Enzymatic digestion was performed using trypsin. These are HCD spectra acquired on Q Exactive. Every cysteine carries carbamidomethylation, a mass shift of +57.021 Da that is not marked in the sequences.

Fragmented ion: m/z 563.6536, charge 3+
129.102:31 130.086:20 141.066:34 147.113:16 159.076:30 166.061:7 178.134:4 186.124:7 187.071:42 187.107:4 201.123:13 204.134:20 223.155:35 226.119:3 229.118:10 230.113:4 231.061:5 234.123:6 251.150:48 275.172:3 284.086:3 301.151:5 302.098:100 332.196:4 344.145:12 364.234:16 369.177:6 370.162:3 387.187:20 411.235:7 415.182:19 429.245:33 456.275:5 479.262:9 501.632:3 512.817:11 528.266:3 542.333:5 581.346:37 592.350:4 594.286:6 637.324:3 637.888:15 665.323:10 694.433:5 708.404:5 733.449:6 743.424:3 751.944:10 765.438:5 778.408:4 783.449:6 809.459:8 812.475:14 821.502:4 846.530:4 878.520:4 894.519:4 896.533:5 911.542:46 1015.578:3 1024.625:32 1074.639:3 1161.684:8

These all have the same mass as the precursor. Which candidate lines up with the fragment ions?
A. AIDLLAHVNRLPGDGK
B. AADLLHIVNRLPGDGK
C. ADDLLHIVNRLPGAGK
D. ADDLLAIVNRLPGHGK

Select C (ADDLLHIVNRLPGAGK). The b and y ion matches total 4 for A, 4 for B, 23 for C and 13 for D.

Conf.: confident
What each peak is: y1-H2O = 129.10, y1-NH3 = 130.09, y1 = 147.11, a2 = 159.08, y2-H2O = 186.12, b2 = 187.07, y2-NH3 = 187.11, int. DL-CO = 201.12, y2 = 204.13, int. LH-CO = 223.16, int. PGA = 226.12, int. DL = 229.12, int. DD = 231.06, int. LH = 251.15, y3 = 275.17, b3-H2O = 284.09, b3 = 302.10, y4 = 332.20, int. DDL = 344.15, int. LLH = 364.23, a4 = 387.19, b4 = 415.18, y5 = 429.25, y9^2+ = 456.28, int. DLLH = 479.26, y14^3+ = 501.63, y10^2+ = 512.82, b5 = 528.27, y6 = 542.33, y11^2+ = 581.35, y12^2+ = 637.89, b6 = 665.32, y13^2+ = 694.43, y14^2+ = 751.94, b7 = 778.41, y15^2+ = 809.46, y8 = 812.48, y9-NH3 = 894.52, y9 = 911.54, y10 = 1024.63, y11 = 1161.68